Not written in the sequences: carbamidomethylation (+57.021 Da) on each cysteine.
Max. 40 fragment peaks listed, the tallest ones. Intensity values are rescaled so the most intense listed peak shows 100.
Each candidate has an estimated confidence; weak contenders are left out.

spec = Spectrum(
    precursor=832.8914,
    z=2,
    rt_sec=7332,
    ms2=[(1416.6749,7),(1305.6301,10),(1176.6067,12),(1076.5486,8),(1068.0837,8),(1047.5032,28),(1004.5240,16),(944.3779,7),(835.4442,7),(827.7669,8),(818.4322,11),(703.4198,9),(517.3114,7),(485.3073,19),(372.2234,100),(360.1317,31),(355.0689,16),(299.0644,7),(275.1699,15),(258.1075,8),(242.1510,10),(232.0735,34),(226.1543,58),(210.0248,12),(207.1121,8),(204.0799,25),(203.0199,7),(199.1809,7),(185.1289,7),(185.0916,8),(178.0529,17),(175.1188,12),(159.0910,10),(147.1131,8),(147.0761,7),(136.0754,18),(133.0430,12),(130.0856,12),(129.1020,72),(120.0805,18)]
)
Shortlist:
#1 CAQETAWDFALPKQ [99%]
Modified residues: only the fixed ones
Calculated mass: 1663.7664 Da
Mass error: +1.1 ppm
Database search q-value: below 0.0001
Protein: Calcium uptake protein 1, mitochondrial (MICU1, Q9BPX6)
Protein's organism: Homo sapiens
Neutral mass: 1663.768 Da
Marked peaks:
  120.0805 immonium F
  133.0430 a1
  147.0761 y1
  159.0910 immonium W
  185.1289 AL internal
  204.0799 a2
  226.1543 PK internal
  232.0735 b2
  258.1075 QE internal
  275.1699 y2
  360.1317 b3
  372.2234 y3
  485.3073 y4
  703.4198 y6
  818.4322 y7
  1004.5240 y8
  1176.6067 y10
  1305.6301 y11
  1416.6749 y12-NH3

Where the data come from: Species in the dataset: Homo sapiens and Mus musculus. Digestion was done with trypsin. MS used: Q Exactive.